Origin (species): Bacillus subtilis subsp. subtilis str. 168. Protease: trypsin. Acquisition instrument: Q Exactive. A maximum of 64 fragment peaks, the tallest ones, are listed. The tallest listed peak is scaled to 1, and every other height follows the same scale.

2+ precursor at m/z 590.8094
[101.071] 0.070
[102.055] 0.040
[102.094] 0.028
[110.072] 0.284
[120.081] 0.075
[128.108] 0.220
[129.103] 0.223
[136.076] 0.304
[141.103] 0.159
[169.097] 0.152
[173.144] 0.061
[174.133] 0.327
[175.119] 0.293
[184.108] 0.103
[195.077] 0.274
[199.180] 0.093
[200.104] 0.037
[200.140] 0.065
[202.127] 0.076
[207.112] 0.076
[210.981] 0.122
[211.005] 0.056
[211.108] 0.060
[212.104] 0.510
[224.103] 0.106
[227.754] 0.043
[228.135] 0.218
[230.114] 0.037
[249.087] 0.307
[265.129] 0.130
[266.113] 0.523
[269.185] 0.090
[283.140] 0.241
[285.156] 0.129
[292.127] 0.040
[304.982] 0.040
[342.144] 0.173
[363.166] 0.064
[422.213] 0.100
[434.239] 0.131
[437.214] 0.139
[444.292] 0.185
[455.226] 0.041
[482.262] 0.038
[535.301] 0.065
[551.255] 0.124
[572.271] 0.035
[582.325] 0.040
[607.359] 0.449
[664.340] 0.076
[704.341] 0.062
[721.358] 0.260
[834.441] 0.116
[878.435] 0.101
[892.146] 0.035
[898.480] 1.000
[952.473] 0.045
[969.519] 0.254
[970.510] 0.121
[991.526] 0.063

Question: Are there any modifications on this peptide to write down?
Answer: No.

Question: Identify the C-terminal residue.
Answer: Residue: arginine (R).

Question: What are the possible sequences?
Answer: NPAYQYAVVR
Match probability: 99%

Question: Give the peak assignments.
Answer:
175.119,y1
444.292,y4
607.359,y5
898.480,y7
969.519,y8
212.104,b2
283.140,b3
195.077,b2-17
265.129,b3-18
266.113,b3-17
184.108,a2
141.103,PA-28 internal
169.097,PA internal
292.127,YQ internal
363.166,AYQ internal
101.071,immonium Q
136.076,immonium Y

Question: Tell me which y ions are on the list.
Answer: y1, y4, y5, y7 and y8.